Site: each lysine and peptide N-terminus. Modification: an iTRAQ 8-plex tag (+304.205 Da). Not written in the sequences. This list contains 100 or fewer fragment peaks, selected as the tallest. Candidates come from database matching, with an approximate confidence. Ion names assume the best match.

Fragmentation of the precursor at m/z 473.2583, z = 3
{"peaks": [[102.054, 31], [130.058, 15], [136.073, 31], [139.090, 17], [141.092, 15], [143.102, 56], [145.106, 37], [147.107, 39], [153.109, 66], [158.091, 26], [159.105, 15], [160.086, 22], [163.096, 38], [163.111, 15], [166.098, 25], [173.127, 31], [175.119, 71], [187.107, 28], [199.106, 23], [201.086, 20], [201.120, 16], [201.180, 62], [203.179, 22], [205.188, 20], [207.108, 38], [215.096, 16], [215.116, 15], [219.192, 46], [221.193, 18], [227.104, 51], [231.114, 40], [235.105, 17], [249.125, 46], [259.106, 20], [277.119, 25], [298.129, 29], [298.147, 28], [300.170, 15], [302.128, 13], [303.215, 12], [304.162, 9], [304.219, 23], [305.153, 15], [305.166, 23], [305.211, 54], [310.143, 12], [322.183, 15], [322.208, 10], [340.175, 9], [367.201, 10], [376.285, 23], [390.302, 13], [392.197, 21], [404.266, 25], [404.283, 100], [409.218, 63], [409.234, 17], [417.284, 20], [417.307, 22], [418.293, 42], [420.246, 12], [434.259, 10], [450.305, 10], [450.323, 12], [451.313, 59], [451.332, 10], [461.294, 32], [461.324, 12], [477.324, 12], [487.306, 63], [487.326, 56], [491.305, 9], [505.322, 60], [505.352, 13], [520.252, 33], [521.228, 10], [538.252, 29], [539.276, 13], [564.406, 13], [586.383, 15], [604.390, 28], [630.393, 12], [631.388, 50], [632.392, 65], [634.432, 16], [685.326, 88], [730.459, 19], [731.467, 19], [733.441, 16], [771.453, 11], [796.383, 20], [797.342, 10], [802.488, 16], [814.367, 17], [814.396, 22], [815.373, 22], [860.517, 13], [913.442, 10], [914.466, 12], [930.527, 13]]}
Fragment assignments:
y1	175.12
y2	322.18
y3	409.22
y4	538.25
y5	685.33
y6	814.37
y7	913.44
y7^3	305.15
b1	404.28
b2	505.32
b3	604.39
b4	733.44
y1-NH3	158.09
y2-NH3	305.17
y3-NH3	392.20
y4-H2O	520.25
y4-NH3	521.23
y6-NH3	797.34
b2-H2O	487.33
b3-H2O	586.38
a1	376.29
a2	477.32
imm E	102.05
whole tag	305.21
Match: VTVEFESFR
Confidence: 0.99
Could also be: n/a
Modified residues: only the fixed ones
Error: -1.8 ppm
Measured neutral mass: 1416.753 Da
Stretches of unproven order: none

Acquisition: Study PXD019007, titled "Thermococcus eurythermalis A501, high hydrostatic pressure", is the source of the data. Sample: Thermococcus eurythermalis. Sample conditions: strain: A501; material: cells; medium: Thermococcales rich medium; genome: CP008887-CP008888. Protease: trypsin. The instrument in this experiment was TripleTOF 5600.